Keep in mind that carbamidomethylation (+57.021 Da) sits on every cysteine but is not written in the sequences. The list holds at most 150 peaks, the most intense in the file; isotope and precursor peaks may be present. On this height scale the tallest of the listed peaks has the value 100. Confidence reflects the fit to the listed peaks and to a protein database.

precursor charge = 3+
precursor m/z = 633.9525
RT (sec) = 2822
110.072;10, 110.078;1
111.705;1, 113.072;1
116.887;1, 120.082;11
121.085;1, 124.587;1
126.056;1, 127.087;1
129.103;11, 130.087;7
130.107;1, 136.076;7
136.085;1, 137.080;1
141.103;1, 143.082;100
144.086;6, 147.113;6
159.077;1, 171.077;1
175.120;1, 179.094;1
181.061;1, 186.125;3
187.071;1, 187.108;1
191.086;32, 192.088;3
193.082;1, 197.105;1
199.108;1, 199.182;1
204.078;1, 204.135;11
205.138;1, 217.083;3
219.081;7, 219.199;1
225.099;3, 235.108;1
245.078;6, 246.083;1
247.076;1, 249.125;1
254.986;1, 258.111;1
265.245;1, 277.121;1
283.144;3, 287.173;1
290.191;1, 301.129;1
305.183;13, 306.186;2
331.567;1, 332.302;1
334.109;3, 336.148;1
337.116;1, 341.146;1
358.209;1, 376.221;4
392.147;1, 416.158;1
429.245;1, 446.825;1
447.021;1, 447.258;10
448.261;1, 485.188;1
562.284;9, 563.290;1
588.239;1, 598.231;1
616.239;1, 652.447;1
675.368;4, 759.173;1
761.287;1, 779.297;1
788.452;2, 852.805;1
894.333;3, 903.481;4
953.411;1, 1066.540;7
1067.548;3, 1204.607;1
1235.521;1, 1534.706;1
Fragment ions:
147.11  y1 +K
204.14  y2 +G
305.18  y3 +T
376.22  y4 +A
447.26  y5 +A
562.28  y6 +D
675.37  y7 +L
788.45  y8 +L
903.48  y9 +D
1066.54  y10 +Y
219.08  b2 +SM
334.11  b3 +D
129.10  y1-H2O
130.09  y1-NH3
186.13  y2-H2O
187.11  y2-NH3
287.17  y3-H2O
358.21  y4-H2O
429.25  y5-H2O
191.09  a2
143.08  internal AA
159.08  internal TG
187.07  internal DA
197.11  internal SH-CO
217.08  internal DE-CO
225.10  internal SH
235.11  internal FS
245.08  internal DE
247.08  internal MD
249.13  internal EF-CO
258.11  internal DAA
277.12  internal EF
301.13  internal HY
392.15  internal DEF
416.16  internal HYD
110.07  imm. H
120.08  imm. F
136.08  imm. Y
121.09  imm. F+i
130.11  y1-H2O+i
137.08  imm. Y+i
144.09  internal AA+i
192.09  a2+i
205.14  y2+i
246.08  internal DE+i
306.19  y3+i
448.26  y5+i
563.29  y6+i
1067.55  y10+i
Proposed peptide: SMDEFSHYDLLDAATGK
Match probability: 0.99
Elemental formula: C82H122N20O30S | Theoretical neutral mass: 1898.8356 Da | Precursor mass error: +0.0 ppm | Source protein: Lysyl oxidase homolog 1 (LOXL1, Q08397) | Residues: 454-470 | Species: Homo sapiens | Measured neutral mass: 1898.836 Da | Order not fixed by the main ion series: S1-M2, E4-H7

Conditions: Source organism: Homo sapiens. Fragmentation used: HCD.